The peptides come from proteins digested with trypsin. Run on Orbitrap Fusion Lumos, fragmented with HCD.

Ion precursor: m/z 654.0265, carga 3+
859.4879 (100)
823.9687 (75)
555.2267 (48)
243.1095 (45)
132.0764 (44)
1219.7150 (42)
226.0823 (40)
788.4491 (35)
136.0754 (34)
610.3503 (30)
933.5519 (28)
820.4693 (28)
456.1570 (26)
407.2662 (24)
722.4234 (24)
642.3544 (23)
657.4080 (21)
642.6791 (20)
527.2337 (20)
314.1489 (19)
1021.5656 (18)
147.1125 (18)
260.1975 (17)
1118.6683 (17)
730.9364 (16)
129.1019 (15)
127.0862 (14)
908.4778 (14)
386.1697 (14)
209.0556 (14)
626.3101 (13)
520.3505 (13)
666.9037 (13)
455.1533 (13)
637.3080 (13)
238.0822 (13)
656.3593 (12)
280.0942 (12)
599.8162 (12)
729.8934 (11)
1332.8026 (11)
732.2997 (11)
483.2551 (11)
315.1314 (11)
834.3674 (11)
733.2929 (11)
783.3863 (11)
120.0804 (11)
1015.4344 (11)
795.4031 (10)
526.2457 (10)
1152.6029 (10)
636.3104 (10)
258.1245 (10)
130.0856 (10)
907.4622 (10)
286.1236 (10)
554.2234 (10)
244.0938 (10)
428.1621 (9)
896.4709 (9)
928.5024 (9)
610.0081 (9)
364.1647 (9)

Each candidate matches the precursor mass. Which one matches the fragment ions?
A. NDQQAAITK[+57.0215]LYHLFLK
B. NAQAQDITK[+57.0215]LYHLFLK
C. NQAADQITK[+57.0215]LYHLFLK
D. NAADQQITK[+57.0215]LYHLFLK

(C)
Ion types: b and y; matched: 11 for A, 14 for B, 17 for C and 12 for D.

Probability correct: 90%
Ion assignments:
120.0804: imm. F
129.1019: y1-H2O
130.0856: y1-NH3
136.0754: imm. Y
147.1125: y1
226.0823: b2-NH3
243.1095: b2
244.0938: DQ internal
260.1975: y2
314.1489: b3
315.1314: ADQ internal
386.1697: QAAD internal
407.2662: y3
520.3505: y4
657.4080: y5
666.9037: y10++
722.4234: y11-NH3++
730.9364: y11++
788.4491: y12++
820.4693: y6
823.9687: y13++
859.4879: y14++
933.5519: y7
1118.6683: y8
1219.7150: y9
1332.8026: y10